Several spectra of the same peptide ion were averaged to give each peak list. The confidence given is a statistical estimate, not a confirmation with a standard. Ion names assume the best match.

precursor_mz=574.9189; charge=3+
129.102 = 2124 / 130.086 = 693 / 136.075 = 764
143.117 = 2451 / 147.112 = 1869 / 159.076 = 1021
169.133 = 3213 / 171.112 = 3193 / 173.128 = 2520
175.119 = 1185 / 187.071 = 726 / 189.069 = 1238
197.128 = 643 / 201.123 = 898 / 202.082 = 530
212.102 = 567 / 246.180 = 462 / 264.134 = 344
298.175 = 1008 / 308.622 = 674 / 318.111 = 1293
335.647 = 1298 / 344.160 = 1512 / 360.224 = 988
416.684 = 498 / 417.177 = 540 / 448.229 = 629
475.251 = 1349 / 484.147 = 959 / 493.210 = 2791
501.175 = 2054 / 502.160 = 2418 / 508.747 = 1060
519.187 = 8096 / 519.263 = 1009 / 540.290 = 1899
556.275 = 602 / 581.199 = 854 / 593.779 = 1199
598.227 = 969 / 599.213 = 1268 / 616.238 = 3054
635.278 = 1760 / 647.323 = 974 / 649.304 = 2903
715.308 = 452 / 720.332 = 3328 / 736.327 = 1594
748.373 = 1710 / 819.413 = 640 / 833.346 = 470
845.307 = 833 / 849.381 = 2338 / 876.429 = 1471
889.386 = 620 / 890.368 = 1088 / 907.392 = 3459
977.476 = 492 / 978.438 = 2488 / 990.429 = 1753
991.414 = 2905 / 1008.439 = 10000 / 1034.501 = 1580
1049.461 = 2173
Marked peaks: 129.102: y1-H2O | 130.086: y1-NH3 | 147.112: y1 | 159.076: TG internal | 169.133: PV-CO internal | 173.128: VT-CO internal | 187.071: GE internal | 189.069: b2 | 197.128: PV internal | 201.123: VT internal | 202.082: SN internal | 212.102: NP internal | 246.180: y2 | 298.175: PVT internal | 318.111: b3 | 360.224: y3 | 416.684: y7-H2O(2+) | 417.177: y7-NH3(2+) | 475.251: y4 | 501.175: b5-H2O | 502.160: b5-NH3 | 519.187: b5 | 593.779: y11-H2O(2+) | 598.227: b6-H2O | 599.213: b6-NH3 | 616.238: b6 | 635.278: y5 | 715.308: b7 | 736.327: y6 | 833.346: y7-NH3 | 889.386: y8-H2O | 890.368: y8-NH3 | 907.392: y8 | 990.429: y9-H2O | 991.414: y9-NH3 | 1008.439: y9
Proposed sequence: MGESNPVTGNTC(cam)DNVK
How sure: very strong
Also possible: nothing close
Modifications: carbamidomethylation on C12 | Formula: C67H111N21O28S2 | Calculated mass: 1721.7349 Da | Matched intensity: 61% | Cleavages seen: 12 of 15 | From protein: Outer membrane protein A (ompA, P0A910) | Taxon: Escherichia coli

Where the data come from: This sample is of Escherichia coli origin. Fragment ions were generated by HCD.